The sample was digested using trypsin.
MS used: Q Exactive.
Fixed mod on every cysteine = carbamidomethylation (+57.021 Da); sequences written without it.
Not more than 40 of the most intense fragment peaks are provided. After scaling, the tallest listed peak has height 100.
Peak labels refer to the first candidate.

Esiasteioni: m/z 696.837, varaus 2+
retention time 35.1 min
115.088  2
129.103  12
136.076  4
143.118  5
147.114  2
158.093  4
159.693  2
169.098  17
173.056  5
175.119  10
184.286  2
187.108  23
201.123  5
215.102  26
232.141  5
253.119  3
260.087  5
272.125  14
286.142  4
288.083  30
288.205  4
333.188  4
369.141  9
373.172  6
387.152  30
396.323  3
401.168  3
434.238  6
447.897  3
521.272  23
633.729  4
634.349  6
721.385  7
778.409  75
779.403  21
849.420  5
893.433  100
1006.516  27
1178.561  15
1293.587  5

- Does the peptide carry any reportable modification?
  No, none.

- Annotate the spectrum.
  158.093  y1-NH3
173.056  internal DG
175.119  y1
187.108  a2
201.123  internal SI
215.102  b2
232.141  y2
260.087  internal DGS
272.125  b3
286.142  internal GDI
288.083  internal DGD
333.188  y3
369.141  b4-H2O
373.172  internal IDGS
387.152  b4
401.168  internal DGDI
434.238  y4
521.272  y5
634.349  y6
721.385  y7
778.409  y8
893.433  y9
1006.516  y10
1178.561  y12
1293.587  y13

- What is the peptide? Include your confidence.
  VDGDIDGSISTTGR
Match probability: 0.99

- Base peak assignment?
  The ion y9 accounts for m/z 893.433: the last 9 residues (DGSISTTGR), charge 1+.

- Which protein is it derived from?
  Polymer-forming cytoskeletal protein (FUT82_15770, A0AAE6IWB0, Treponema phagedenis), residues 31 to 44 (shared; other genes: 1).